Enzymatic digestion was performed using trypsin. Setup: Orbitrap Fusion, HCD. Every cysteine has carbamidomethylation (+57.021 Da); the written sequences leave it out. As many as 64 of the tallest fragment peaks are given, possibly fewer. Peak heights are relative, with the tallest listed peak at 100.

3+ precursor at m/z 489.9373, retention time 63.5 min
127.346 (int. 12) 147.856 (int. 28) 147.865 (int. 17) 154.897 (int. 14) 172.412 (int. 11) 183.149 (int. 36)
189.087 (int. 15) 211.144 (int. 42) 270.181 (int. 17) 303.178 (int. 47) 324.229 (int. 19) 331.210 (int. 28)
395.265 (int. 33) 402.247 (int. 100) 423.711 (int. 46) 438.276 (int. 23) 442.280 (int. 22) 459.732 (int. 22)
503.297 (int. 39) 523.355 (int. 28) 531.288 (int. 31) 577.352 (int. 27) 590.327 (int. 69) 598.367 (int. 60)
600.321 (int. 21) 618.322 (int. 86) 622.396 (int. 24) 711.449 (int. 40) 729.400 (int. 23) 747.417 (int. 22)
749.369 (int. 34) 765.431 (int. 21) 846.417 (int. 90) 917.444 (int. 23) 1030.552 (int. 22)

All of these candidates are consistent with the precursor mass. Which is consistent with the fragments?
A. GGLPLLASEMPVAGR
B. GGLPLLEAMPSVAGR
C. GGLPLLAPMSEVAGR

Final answer: C, GGLPLLAPMSEVAGR. b and y ions that find a matching peak: 8 for A, 5 for B and 11 for C.

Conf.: very strong, 99%
Annotation: 183.149 = int LP-28; 211.144 = int LP; 303.178 = y3; 324.229 = int LPL; 395.265 = int PLLA; 402.247 = y4; 423.711 = y8(2+); 438.276 = b5; 531.288 = y5; 600.321 = y6-18; 618.322 = y6; 622.396 = b7; 749.369 = y7; 846.417 = y8; 917.444 = y9; 1030.552 = y10